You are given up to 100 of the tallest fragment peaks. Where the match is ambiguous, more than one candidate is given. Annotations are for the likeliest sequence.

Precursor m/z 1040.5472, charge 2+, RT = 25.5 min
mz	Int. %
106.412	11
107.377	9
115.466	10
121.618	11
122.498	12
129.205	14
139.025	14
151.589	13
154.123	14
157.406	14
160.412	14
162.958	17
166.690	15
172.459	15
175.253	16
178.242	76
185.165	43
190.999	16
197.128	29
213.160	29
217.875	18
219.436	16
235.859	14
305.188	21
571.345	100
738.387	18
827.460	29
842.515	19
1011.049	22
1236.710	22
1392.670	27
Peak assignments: 571.345 (y5+), 1236.710 (y11+), 213.160 (b2+ +IV), 1392.670 (b13-H2O+), 185.165 (a2+)
Shortlist:
1. IVENTTDAATEKHVPVVEK [60%]
2. anything else [40%]
Measured neutral mass: 2079.080 Da

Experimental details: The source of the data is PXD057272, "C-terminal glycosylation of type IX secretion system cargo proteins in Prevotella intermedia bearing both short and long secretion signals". Species: Prevotella intermedia ATCC 25611 = DSM 20706. Experimental condition: strain: ATCC 25611; medium: brain-heart infusion and tryptic soy broth with hemin, vitamin K and cysteine; time: 24 h growth. The proteins underwent trypsin digestion. Mass spectrometer used: Orbitrap Fusion Lumos.